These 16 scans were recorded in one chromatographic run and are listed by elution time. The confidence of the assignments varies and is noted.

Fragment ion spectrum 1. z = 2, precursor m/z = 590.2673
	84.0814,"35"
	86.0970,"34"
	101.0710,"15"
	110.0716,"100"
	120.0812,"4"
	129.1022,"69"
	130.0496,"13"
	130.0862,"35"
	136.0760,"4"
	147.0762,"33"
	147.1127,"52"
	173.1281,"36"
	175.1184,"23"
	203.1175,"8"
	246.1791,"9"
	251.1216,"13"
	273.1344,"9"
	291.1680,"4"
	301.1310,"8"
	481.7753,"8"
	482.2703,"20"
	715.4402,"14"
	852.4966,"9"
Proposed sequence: no reliable match

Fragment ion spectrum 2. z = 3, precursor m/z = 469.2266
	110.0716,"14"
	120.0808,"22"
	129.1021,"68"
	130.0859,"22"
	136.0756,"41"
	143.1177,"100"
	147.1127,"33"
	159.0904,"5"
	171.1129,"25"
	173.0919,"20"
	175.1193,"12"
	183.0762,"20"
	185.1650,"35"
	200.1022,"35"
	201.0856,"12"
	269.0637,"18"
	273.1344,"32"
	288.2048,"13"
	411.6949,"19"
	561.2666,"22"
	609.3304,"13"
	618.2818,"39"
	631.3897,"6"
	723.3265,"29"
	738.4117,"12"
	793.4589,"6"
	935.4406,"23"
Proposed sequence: AVNWSDDRDSIK
Reliability: 85%
Alternative assignments: anything else (prob. 15%)
Chemical formula: C59H92N18O22
Bond coverage: 4 of 11
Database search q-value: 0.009
Protein's organism: Pseudomonas putida
Interpreted peaks: 143.12 -> a2, 129.10 -> y1-H2O, 618.28 -> y10 2+, 147.11 -> y1, 171.11 -> b2, 935.44 -> y8, 130.09 -> y1-NH3, 561.27 -> y9 2+, 159.09 -> Imm-W

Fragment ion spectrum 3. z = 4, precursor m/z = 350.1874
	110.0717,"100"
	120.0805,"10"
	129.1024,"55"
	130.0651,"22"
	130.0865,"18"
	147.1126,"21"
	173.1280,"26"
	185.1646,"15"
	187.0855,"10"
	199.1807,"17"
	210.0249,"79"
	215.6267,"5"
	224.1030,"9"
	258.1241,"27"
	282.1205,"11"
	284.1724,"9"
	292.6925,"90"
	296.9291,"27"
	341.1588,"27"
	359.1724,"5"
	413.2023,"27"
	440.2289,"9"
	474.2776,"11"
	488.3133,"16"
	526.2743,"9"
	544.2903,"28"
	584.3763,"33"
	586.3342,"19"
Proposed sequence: none found

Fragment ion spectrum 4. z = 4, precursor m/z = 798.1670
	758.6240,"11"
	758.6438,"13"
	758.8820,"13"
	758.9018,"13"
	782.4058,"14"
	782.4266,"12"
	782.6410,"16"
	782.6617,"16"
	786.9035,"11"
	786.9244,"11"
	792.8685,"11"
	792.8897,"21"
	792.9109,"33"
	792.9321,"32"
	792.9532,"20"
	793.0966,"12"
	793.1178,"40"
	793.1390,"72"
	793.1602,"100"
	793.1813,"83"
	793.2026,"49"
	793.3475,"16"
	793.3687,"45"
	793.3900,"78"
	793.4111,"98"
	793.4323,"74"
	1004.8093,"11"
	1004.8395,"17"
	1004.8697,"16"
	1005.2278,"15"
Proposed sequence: no confident match

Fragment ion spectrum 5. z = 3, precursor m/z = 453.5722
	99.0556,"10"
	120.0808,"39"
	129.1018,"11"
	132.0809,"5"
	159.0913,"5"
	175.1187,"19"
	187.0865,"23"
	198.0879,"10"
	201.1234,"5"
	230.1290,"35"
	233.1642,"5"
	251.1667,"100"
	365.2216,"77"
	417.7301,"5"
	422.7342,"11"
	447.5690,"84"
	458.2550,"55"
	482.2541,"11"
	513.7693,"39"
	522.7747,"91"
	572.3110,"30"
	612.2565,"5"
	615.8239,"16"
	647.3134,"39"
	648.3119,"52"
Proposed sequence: QSVEKDLAANQR
Reliability: 85%
Alternative assignments: anything else (prob. 15%)
Chemical formula: C55H95N19O21
Bond coverage: 4 of 11
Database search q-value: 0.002
Protein's organism: Pseudomonas putida
Interpreted peaks: 522.77 -> y9 2+, 447.57 -> precursor-H2O 3+, 458.26 -> y8 2+, 513.77 -> y9-H2O 2+, 175.12 -> y1, 615.82 -> y11 2+, 198.09 -> b2-H2O

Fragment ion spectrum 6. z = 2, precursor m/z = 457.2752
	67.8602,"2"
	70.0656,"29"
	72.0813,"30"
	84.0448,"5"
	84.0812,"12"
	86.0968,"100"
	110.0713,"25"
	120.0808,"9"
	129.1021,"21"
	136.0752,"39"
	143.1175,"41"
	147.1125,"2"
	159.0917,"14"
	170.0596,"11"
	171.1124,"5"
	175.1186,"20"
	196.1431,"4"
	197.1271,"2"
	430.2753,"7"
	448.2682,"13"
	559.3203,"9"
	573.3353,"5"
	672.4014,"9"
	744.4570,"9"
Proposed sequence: GIAIEALAR
Reliability: 65%
Alternative assignments: VAALLSPSR (prob. 10%); QLLELAAR (prob. 5%); anything else (prob. 20%)
Interpreted peaks under the best match: 86.10 -> Imm-L/I, 143.12 -> a2, 175.12 -> y1, 448.27 -> precursor-H2O 2+, 672.40 -> y6, 559.32 -> y5, 430.28 -> y4, 171.11 -> b2, 84.04 -> Imm-E-H2O

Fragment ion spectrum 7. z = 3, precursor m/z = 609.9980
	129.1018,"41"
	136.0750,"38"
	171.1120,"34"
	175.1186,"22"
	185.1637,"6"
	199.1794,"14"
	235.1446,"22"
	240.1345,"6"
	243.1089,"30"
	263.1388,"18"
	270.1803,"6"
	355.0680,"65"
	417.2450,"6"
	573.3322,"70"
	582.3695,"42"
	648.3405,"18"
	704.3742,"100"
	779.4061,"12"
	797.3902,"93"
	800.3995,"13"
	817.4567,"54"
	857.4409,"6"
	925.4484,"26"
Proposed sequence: unidentified

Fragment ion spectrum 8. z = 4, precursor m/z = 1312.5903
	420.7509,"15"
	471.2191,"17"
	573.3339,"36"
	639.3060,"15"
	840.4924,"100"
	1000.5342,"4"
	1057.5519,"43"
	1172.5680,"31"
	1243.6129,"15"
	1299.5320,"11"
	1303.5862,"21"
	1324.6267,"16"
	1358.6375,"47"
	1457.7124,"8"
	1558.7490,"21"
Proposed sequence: no peptide assigned

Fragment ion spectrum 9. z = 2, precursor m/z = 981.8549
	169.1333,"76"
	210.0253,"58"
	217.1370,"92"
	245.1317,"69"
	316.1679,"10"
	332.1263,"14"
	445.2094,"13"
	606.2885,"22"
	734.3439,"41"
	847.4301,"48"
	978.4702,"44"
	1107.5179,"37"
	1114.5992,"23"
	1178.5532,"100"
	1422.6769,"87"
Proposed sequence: no confident match

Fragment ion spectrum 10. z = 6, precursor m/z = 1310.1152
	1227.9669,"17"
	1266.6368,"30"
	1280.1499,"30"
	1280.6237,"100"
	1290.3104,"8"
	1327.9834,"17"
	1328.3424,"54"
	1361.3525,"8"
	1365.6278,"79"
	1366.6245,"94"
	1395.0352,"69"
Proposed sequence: no reliable match

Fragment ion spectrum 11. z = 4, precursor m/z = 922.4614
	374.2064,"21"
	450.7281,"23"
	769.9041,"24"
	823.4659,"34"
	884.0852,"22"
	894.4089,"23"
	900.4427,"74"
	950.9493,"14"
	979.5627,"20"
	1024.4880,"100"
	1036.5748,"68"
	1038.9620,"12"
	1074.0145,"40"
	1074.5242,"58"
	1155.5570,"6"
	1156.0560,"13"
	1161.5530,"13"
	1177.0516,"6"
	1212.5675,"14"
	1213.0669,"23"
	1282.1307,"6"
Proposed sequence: VIKVPEDVGGPGDNYVFLSSMIHAHADDLFQGMK
Reliability: 60%
Alternative assignments: anything else (prob. 40%)
Interpreted peaks: 1024.49 -> y9, 1074.52 -> y19 2+ isotope, 1074.01 -> y19 2+, 1213.07 -> y21 2+ isotope, 894.41 -> y16 2+, 1212.57 -> y21 2+, 950.95 -> y17 2+, 1156.06 -> y20 2+ isotope, 1161.55 -> y10, 1155.56 -> y20 2+

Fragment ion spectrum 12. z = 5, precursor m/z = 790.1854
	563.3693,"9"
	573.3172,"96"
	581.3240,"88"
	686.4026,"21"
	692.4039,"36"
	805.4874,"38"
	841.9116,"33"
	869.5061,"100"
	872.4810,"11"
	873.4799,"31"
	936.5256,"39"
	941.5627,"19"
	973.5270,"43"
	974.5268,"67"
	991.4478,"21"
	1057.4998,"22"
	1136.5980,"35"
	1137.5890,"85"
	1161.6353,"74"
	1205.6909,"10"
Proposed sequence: NHFQSLQQHWDANEMDKISEFVTPQMLEFLKR
Reliability: 45%
Alternative assignments: NHFQSLQQHWDANEM[Oxidation]DKIAEFVTPQMLEFLKR (prob. 15%); anything else (prob. 40%)
Interpreted peaks under the best match: 581.32 -> y9 2+, 1161.64 -> y9, 974.53 -> y16-H2O 2+, 936.53 -> y7, 805.49 -> y6, 692.40 -> y5

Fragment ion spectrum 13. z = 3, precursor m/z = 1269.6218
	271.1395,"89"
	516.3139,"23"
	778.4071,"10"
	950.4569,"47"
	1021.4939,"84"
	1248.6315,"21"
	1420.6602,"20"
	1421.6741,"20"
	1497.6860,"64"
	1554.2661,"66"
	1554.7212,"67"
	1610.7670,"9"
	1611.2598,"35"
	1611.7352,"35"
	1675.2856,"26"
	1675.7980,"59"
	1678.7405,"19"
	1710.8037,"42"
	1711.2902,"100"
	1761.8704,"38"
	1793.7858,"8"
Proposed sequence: unassigned

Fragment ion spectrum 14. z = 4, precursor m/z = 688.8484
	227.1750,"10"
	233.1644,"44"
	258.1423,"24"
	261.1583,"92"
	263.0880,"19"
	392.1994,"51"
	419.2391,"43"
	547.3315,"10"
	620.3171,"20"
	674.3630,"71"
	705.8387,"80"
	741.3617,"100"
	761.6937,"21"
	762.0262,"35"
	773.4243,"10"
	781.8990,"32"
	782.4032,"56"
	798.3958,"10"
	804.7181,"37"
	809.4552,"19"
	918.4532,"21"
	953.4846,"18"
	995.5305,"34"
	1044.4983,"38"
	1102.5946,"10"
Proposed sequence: unknown

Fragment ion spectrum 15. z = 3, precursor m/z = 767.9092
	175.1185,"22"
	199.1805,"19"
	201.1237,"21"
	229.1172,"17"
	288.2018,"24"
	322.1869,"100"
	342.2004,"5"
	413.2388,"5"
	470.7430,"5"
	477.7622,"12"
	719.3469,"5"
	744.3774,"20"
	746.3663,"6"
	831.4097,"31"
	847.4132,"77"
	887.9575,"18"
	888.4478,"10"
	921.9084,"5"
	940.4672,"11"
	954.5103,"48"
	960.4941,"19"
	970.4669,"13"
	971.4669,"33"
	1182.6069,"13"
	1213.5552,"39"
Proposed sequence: none found

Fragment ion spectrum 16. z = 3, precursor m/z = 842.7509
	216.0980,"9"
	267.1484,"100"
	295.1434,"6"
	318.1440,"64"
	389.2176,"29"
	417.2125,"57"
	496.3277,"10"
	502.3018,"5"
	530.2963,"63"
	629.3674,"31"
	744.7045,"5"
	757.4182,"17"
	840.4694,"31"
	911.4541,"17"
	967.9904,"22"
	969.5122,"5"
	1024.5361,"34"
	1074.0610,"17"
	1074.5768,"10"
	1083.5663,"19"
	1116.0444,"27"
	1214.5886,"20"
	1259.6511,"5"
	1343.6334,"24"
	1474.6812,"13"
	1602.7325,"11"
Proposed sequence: not identified

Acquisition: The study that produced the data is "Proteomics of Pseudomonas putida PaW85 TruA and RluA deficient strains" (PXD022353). organism=Pseudomonas putida KT2440. The sample: strain: PaW85 (KT2440 isogenic); material: whole cells; genotype: rluA deletion; medium: M9 glucose + casamino acids; time: mid-log phase. The peptides result from digestion with trypsin. The peptides were measured on LTQ Orbitrap XL.